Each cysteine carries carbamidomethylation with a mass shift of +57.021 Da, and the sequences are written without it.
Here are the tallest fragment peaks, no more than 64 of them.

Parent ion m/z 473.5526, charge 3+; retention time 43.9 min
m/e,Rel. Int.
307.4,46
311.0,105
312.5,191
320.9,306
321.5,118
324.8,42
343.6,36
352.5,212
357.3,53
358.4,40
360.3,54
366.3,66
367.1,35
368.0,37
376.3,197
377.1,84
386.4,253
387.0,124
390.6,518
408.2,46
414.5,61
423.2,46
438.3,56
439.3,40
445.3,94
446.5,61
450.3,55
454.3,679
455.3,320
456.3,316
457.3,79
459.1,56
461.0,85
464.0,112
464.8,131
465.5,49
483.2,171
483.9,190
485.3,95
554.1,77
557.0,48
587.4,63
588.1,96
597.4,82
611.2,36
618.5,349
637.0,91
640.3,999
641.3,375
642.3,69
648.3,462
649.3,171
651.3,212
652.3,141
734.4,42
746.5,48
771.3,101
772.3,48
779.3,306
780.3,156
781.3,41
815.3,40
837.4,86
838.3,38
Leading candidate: KPMGAYMWFCK
Match probability: 99%
Elemental formula: C66H95N15O14S3; Monoisotopic mass: 1417.6345 Da; Intensity explained: 52%; Backbone bonds with an ion: 7 of 10; Protein: HMG box domain-containing protein (CHLRE_11g480950v5, A0A2K3D8P5); Residues the ladder does not order: K1-P2, G4-A5, F9-C10
Fragment matches: 640.3: y4, 454.3: y3, 390.6: b7^2, 648.3: b6, 641.3: y4 isotope, 320.9: y4^2, 779.3: b7, 386.4: y5^2, 649.3: b6 isotope, 483.2: b8^2, 780.3: b7 isotope, 771.3: y5, 485.3: b5, 637.0: b10^2, 597.4: y9^2, 357.3: b3, 772.3: y5 isotope, 324.8: b6^2

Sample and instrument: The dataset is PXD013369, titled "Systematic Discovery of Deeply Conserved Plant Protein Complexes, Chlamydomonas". The origin of the sample is Chlamydomonas reinhardtii. The digest was prepared with trypsin. How were the ions fragmented? By CID. Fragment masses are of low resolution, good to about 0.5 m/z.